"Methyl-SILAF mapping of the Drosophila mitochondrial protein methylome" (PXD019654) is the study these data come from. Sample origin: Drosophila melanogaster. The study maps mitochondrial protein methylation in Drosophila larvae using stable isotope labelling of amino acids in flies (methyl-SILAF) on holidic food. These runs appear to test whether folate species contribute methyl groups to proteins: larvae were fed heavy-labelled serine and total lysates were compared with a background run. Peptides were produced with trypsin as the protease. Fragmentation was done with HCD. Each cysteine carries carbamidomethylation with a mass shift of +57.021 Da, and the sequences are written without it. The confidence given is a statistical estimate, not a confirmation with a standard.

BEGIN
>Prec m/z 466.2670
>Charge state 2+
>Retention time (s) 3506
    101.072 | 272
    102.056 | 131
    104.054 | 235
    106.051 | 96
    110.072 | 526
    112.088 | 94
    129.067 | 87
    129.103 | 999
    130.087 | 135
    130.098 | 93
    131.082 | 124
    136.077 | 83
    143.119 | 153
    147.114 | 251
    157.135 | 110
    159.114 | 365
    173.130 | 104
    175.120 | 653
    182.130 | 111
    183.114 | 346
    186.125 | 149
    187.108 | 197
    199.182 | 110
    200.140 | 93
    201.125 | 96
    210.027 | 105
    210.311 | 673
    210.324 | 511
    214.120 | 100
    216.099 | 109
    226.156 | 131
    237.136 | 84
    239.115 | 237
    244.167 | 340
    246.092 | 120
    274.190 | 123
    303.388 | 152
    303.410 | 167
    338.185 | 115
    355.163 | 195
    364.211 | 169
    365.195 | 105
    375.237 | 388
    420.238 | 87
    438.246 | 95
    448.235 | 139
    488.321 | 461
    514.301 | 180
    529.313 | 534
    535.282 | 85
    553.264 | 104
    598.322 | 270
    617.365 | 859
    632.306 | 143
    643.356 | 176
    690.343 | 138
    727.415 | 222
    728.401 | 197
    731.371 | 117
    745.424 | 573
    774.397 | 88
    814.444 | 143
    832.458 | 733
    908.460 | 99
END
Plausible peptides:
1) VSQELTVR: firm, 99%
Modifications: none | Formula: C39H70N12O14 | Calculated monoisotopic mass: 930.5134 Da | Mass error: +6.4 ppm | Matched intensity: 37% | Cleavages seen: 7 of 7 | Protein: Prohibitin 1 (Phb1, P24156) | Organism: Drosophila melanogaster | Neutral mass: 930.519 Da
Labelled peaks:
- 617.365: y5
- 832.458: y7
- 175.120: y1
- 745.424: y6
- 488.321: y4
- 375.237: y3
- 159.114: a2
- 101.072: immonium Q
- 727.415: y6-H2O
- 187.108: b2
- 728.401: y6-NH3
- 364.211: y6-H2O^2
- 814.444: y7-H2O
- 102.056: immonium E
- 274.190: y2
- 112.088: immonium R-NH3